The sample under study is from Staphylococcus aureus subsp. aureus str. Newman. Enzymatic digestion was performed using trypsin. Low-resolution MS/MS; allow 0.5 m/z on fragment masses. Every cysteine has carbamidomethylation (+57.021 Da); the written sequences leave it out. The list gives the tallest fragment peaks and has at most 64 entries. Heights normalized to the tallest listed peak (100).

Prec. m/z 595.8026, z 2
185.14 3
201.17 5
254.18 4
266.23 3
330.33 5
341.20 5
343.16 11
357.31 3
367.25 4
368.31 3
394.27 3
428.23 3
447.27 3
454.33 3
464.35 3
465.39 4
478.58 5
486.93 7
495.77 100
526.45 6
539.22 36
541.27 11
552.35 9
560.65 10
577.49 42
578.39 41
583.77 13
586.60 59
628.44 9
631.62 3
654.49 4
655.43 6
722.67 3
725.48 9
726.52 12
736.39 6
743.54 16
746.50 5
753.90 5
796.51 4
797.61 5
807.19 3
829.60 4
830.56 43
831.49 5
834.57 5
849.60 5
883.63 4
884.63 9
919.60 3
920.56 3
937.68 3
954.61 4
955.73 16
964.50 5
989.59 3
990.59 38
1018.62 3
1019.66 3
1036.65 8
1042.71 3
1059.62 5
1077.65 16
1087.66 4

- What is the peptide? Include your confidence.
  {"ISCSDNFIVK[Label:13C(6)15N(2)]": "99%"}

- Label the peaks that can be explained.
  201.17 is b2, 254.18 is y2, 343.16 is b3-18, 367.25 is y3, 495.77 is y8(2+), 539.22 is y9(2+), 586.60 is parent-18(2+), 628.44 is y5, 725.48 is y6-18, 726.52 is y6-17, 743.54 is y6, 830.56 is y7, 831.49 is y7+i, 990.59 is y8, 1018.62 is b9-18, 1036.65 is b9, 1059.62 is y9-18, 1077.65 is y9

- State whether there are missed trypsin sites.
  No site was missed.

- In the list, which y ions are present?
  y2, y3, y5, y6, y7, y8 and y9.

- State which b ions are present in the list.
  b2 and b9.

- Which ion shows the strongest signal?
  The signal at m/z 495.77 is annotated y8(2+): the last 8 residues (CSDNFIVK), charge 2+.